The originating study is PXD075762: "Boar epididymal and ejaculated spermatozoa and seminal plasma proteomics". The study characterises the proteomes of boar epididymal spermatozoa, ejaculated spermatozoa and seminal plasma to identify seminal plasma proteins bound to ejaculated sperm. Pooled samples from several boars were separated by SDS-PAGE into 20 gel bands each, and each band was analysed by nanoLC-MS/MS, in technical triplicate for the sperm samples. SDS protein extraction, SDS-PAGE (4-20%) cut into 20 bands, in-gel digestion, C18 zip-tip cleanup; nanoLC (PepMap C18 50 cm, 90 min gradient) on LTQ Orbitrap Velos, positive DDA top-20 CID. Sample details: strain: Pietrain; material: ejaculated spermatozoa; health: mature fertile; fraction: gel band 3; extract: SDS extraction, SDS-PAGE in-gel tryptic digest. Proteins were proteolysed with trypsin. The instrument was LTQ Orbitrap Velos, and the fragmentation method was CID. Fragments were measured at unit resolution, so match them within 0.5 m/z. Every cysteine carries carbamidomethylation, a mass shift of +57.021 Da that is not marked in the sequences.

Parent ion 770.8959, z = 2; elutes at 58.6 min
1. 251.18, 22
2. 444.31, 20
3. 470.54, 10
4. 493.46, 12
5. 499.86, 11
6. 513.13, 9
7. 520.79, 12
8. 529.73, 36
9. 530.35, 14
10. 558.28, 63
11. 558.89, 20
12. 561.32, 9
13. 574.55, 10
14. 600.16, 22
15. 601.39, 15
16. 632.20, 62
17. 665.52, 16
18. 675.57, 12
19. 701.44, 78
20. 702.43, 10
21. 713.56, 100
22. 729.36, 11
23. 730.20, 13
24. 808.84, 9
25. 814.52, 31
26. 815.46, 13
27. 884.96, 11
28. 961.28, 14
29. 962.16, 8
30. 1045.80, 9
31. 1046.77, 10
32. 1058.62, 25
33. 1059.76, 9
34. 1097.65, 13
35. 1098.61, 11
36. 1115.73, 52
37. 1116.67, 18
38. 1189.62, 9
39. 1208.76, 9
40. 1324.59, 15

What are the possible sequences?
DYFGPFLTRPEAK
Estimated confidence: secure, 99%

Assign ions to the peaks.
251.18 = a2 | 444.31 = y4 | 520.79 = y9-H2O++ | 529.73 = y9++ | 558.28 = y10++ | 632.20 = y11++ | 701.44 = y6 | 702.43 = y6 isotope | 713.56 = y12++ | 814.52 = y7 | 815.46 = y7 isotope | 1058.62 = y9 | 1059.76 = y9 isotope | 1097.65 = b9 or y10-H2O | 1115.73 = y10 | 1116.67 = y10 isotope

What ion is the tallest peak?
m/z 713.56, ion y12++, the last 12 residues (YFGPFLTRPEAK), charge 2+.